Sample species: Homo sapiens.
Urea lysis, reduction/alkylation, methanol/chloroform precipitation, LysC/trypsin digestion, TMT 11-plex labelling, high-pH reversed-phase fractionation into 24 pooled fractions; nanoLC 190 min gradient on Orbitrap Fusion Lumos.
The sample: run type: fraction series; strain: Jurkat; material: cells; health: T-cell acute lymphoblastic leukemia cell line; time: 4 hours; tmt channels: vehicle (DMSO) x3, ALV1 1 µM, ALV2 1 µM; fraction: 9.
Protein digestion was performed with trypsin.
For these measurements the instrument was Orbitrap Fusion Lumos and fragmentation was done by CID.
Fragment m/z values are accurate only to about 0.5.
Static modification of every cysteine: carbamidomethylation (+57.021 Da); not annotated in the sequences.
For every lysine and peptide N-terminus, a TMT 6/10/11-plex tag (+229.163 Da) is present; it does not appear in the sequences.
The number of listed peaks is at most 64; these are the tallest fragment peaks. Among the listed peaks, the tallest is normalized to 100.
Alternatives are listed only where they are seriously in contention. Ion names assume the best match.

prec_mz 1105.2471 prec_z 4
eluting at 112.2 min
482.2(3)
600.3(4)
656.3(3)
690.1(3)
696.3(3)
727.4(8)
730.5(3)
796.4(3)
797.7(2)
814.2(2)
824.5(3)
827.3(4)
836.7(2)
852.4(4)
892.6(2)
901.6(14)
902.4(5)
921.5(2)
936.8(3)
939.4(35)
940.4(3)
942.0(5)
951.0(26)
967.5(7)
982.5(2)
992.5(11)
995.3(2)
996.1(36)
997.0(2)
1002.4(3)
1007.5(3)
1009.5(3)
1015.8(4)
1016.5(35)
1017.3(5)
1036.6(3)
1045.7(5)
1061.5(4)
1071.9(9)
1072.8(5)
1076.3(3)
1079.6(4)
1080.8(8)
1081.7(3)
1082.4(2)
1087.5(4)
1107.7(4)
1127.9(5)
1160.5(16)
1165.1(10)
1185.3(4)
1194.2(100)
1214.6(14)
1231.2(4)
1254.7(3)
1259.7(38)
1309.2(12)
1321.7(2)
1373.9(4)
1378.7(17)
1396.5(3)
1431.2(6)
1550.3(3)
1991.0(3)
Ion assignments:
y5 600.3
y9 982.5
y13 1378.7
y13++ 690.1
y19 1991.0
y19++ 996.1
y20++ +V 1045.7
y23++ +PEA 1194.2
y24++ +M 1259.7
y25++ +V 1309.2
y26++ +E 1373.9
y27++ +D 1431.2
y29++ +S[Phospho]A 1550.3
y33+++ 1160.5
b2 +HD 482.2
b4 +SS 656.3
b5 +A 727.4
b7 +PD 939.4
b8 +P 1036.6
b9 +A 1107.7
b15++ 901.6
b16++ +V 951.0
b20++ 1165.1
b21++ +V 1214.6
b7-H2O 921.5
b13-H3PO4++ 730.5
b15-H3PO4++ 852.4
b17-H3PO4++ 967.5
a9 1079.6
y31-H3PO4+++ or y21-H2O++ 1071.9
b7 13C 940.4
Top candidate: HDSSAPDPAPDS[Phospho]ADEVMPEAVPEVASEPGLESASHPNVDR, probable
Calculated mass: 4416.9532 Da
Error: +1.4 ppm
Cleavages seen: 17 of 39
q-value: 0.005
Protein: Death-inducer obliterator 1 (DIDO1, Q9BTC0)